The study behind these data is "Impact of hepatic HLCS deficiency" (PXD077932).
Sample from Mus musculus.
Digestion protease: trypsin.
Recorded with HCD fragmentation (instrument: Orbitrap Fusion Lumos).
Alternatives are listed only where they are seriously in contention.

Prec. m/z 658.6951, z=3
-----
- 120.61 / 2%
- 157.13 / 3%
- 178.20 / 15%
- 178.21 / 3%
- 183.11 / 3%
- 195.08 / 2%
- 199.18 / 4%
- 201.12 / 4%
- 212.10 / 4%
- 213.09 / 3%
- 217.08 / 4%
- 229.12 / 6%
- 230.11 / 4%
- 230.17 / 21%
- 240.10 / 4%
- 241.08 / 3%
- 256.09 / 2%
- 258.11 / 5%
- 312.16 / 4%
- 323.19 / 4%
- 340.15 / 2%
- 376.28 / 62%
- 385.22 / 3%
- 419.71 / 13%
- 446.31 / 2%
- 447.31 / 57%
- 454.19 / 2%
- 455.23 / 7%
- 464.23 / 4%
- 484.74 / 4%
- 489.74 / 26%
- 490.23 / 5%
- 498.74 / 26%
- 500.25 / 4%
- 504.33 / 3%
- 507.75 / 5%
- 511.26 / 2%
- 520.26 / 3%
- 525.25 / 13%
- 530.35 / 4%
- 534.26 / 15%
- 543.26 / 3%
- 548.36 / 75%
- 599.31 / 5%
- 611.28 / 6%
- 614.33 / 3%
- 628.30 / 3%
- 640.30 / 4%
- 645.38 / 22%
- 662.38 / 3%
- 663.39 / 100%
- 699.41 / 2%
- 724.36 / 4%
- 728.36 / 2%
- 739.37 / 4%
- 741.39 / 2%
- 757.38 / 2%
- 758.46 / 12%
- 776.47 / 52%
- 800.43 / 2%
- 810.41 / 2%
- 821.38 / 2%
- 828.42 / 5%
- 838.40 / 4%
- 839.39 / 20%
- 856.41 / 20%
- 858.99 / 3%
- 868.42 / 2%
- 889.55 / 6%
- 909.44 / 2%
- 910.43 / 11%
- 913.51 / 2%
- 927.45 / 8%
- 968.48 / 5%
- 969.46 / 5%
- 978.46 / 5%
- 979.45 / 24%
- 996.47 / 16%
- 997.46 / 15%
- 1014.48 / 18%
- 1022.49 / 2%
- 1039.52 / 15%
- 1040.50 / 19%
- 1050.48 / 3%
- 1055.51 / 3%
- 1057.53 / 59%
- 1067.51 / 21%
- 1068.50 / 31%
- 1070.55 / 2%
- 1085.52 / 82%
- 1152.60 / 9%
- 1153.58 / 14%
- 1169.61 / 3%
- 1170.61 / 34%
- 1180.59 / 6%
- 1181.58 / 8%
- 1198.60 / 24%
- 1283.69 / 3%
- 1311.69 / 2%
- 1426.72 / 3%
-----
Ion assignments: y4 = 663.39, b10 = 1085.52, y3 = 548.36, y1 = 376.28, a10 = 1057.53, y2 = 447.31, y5 = 776.47, a11 = 1170.61, b10-NH3 = 1068.50, b9-H2O 2+ = 498.74, b11 = 1198.60, y4-H2O = 645.38, cleaved tag = 230.17, b10-H2O = 1067.51, b7 = 856.41, b7-NH3 = 839.39, b9 = 1014.48, b9-H2O = 996.47, b9-NH3 = 997.46, b10-H2O 2+ = 534.26, b7-H2O 2+ = 419.71, y5-H2O = 758.46, b8-NH3 = 910.43, b8 = 927.45, b11-NH3 = 1181.58, b8-H2O 2+ = 455.23, EV internal = 229.12, b11-H2O = 1180.59, y6 = 889.55, b5-NH3 = 611.28, b9 2+ = 507.75, b2 = 258.11, a7 = 828.42, b6-NH3 = 724.36, b7-H2O = 838.40, y4-H2O 2+ = 323.19, y3-H2O = 530.35, EVDR internal = 500.25, b2-H2O = 240.10, a2 = 230.11, DT internal = 217.08, b8 2+ = 464.23, EV-CO internal = 201.12, a12 = 1283.69, b5 = 628.30, b10 2+ = 543.26, b2-NH3 = 241.08, b13 = 1426.72, y14 2+ = 858.99, DRL internal = 385.22, b8-H2O = 909.44, b6 = 741.39, b4-H2O = 454.19, b12 = 1311.69, b3-NH3 = 340.15
Best hit: QEVDRLDASAILDTAK(+229.16)
Confidence: 99%
Other possibilities: n/a
Mass error: +0.1 ppm
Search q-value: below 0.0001
Protein match: Leucine-rich PPR motif-containing protein, mitochondrial (Lrpprc, Q6PB66)
Organism: Mus musculus
Measured neutral mass: 1973.063 Da
Residues the ladder does not order: Q1-E2, V3-R5